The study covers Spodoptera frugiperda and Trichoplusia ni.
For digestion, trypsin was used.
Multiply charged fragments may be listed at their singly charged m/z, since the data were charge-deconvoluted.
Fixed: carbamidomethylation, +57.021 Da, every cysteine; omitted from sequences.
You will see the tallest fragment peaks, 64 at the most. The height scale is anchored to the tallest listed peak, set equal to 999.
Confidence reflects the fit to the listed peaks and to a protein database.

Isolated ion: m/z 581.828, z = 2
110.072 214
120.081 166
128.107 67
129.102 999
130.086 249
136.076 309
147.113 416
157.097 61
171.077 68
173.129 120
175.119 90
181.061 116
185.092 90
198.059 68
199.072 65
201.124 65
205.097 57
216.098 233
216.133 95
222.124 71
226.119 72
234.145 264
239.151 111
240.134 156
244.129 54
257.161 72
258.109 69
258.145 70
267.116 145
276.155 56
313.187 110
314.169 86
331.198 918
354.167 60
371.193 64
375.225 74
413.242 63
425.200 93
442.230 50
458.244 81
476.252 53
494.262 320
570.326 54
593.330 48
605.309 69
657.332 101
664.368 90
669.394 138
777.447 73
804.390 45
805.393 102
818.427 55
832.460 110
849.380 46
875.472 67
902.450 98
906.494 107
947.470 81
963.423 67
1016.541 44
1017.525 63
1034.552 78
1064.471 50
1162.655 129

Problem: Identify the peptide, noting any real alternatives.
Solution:
1) KQELAVYPSK 0.99

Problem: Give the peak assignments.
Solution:
* 147.113 = y1
* 234.145 = y2
* 331.198 = y3
* 494.262 = y4
* 593.330 = y5
* 664.368 = y6
* 777.447 = y7
* 906.494 = y8
* 1034.552 = y9
* 257.161 = b2
* 570.326 = b5
* 669.394 = b6
* 832.460 = b7
* 1016.541 = b9
* 129.102 = y1-H2O
* 130.086 = y1-NH3
* 216.133 = y2-H2O
* 313.187 = y3-H2O
* 314.169 = y3-NH3
* 476.252 = y4-H2O
* 1017.525 = y9-NH3
* 239.151 = b2-H2O
* 240.134 = b2-NH3
* 1162.655 = precursor
* 157.097 = int. PS-CO
* 185.092 = int. PS
* 258.109 = int. QE
* 371.193 = int. QEL
* 413.242 = int. ELAV
* 442.230 = int. QELA
* 136.076 = immonium Y

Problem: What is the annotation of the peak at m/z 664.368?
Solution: That peak, m/z 664.368, is y6: the last 6 residues (AVYPSK), charge 1+.

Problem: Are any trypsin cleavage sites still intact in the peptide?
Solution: 1 skipped, after K1.

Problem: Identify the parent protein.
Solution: SFRICE_012202 (SFRICE_012202, A0A2H1VDD1, Spodoptera frugiperda), residues 290 to 299 (other genes whose proteins hold it: 1).

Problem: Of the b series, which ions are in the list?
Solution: b2, b5, b6, b7 and b9.